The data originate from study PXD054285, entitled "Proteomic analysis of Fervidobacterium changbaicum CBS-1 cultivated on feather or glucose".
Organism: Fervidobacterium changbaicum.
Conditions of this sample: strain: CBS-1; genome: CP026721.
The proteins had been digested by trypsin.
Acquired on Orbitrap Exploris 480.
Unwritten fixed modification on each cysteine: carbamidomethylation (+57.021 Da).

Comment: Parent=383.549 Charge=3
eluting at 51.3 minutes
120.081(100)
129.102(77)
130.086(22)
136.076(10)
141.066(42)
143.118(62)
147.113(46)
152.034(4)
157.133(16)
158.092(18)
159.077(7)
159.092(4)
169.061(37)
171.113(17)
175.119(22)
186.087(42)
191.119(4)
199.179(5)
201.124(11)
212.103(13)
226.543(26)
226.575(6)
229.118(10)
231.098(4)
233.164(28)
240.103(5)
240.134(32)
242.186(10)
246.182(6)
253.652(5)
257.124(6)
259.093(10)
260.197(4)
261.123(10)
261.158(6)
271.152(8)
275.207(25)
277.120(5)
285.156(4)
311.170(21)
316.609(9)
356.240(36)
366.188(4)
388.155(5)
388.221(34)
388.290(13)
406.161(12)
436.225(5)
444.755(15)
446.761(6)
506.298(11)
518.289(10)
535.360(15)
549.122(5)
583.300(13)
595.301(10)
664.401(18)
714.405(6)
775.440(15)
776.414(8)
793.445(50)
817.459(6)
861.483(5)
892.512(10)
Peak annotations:
  147.113 y1
  275.207 y2
  388.290 y3
  535.360 y4
  664.401 y5
  793.445 y6
  892.512 y7
  446.761 y7^2
  186.087 b2
  257.124 b3
  129.102 y1-18
  130.086 y1-17
  775.440 y6-18
  776.414 y6-17
  388.221 y6-18^2
  169.061 b2-17
  158.092 a2
  143.118 internal AV-28
  171.113 internal AV
  201.124 internal VE-28
  229.118 internal VE
  231.098 internal EE-28
  233.164 internal FL-28
  242.186 internal LK
  259.093 internal EE
  261.158 internal FL
  277.120 internal EF
  285.156 internal NAV
  406.161 internal EEF
  120.081 F immonium
Candidate: ANAVEEFLKK
Confidence: high
Formula: C52H85N13O16
Share of listed intensity explained: 65%
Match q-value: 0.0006
Source protein: Probable butyrate kinase (buk, A0ABX5QPS0)
Location: 50-59
Neutral mass: 1147.625 Da
Residues whose order the peaks leave open: A1-N2